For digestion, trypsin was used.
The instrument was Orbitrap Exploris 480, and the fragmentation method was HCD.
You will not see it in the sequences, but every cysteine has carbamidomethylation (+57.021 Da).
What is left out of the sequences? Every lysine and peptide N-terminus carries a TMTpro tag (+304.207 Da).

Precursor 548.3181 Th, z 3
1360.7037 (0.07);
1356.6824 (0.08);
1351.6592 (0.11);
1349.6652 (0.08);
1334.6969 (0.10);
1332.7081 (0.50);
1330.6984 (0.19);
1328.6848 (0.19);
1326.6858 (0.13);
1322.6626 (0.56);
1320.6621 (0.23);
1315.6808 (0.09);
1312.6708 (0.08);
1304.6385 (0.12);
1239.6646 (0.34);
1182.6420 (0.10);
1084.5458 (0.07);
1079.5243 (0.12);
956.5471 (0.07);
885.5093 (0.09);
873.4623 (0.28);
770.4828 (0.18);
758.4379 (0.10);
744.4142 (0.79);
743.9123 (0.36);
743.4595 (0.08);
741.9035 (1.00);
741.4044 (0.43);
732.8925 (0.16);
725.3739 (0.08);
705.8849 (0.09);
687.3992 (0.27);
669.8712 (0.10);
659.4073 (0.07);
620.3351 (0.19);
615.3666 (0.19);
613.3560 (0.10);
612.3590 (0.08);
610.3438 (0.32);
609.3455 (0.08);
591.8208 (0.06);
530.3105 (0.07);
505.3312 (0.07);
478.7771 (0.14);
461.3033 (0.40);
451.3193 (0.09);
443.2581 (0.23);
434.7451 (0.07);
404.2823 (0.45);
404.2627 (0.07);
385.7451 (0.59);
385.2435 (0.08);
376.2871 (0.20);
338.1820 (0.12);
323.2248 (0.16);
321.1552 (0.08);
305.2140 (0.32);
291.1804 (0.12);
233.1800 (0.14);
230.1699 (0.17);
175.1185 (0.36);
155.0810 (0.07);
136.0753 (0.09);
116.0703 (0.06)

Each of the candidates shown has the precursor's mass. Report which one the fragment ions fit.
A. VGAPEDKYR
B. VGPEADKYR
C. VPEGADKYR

It's B: VGPEADKYR.

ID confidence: 0.99
Explained peaks:
y1: 175.12
y2: 338.18
y3: 770.48
y3^2+: 385.75
y4: 885.51
y4^2+: 443.26
y5: 956.55
y5^2+: 478.78
y7: 1182.64
y7^2+: 591.82
y8: 1239.66
y8^2+: 620.34
b1: 404.28
b2: 461.30
b4: 687.40
b5: 758.44
b6: 873.46
y2-17: 321.16
y4-17^2+: 434.75
a1: 376.29
a4: 659.41
immonium Y: 136.08
cleaved tag: 305.21